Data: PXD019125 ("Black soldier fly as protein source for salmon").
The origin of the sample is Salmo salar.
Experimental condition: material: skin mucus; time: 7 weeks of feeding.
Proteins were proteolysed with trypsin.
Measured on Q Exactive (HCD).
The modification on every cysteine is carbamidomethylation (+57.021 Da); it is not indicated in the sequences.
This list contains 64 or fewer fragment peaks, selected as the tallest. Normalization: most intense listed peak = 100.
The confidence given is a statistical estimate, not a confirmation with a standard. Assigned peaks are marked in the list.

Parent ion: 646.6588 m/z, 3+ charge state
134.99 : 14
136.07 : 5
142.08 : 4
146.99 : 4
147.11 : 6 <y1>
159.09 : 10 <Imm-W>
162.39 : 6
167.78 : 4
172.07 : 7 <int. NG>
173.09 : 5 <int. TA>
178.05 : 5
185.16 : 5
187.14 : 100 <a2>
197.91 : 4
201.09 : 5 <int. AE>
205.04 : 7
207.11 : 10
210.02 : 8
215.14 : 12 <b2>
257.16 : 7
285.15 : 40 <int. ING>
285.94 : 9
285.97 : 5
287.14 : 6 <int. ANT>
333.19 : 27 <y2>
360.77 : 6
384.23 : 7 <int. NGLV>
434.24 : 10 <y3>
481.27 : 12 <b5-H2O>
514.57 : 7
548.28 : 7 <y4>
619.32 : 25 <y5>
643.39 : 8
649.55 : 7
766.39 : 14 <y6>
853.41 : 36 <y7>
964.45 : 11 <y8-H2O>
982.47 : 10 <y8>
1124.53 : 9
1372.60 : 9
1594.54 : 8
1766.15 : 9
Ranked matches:
  TINGLVEGTAESFANTWK (99%)
Mods: none
Elemental formula: C86H132N22O29
Calculated monoisotopic mass: 1936.9531 Da
Explained intensity: 69%
Bond coverage: 9 of 17
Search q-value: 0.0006
Precursor neutral mass: 1936.955 Da